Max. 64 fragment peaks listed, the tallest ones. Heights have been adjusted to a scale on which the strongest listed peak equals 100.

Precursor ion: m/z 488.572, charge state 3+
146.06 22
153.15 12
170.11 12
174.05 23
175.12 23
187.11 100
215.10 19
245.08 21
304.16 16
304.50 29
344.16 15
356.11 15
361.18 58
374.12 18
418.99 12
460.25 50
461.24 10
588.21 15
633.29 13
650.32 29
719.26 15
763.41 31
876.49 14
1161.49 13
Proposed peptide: DVEDEILW(kyn)VGER
Confidence: probable, 90%
PTMs: oxidation to kynurenine on W8; Molecular formula: C63H98N16O24; Matched intensity: 73%; Backbone bonds with an ion: 8 of 11; Species: Homo sapiens; Residues whose order the peaks leave open: D1-V2, E3-E5
Assigned peaks: 175.12 is y1, 187.11 is a2, 215.10 is b2, 245.08 is internal ED, 304.16 is y2, 344.16 is y3-NH3, 356.11 is internal EDE-H2O, 361.18 is y3, 374.12 is internal EDE, 460.25 is y4, 588.21 is b5, 650.32 is y5, 763.41 is y6, 876.49 is y7

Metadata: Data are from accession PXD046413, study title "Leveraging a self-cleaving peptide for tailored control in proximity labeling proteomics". Material from Homo sapiens was analysed. Sample details: material: cells; extract: streptavidin pull-down of biotinylated proteins. Digest: trypsin. Which instrument? Q Exactive HF. Peaks come from MaxQuant's processed lists, in which most multiply charged fragments are given as 1+.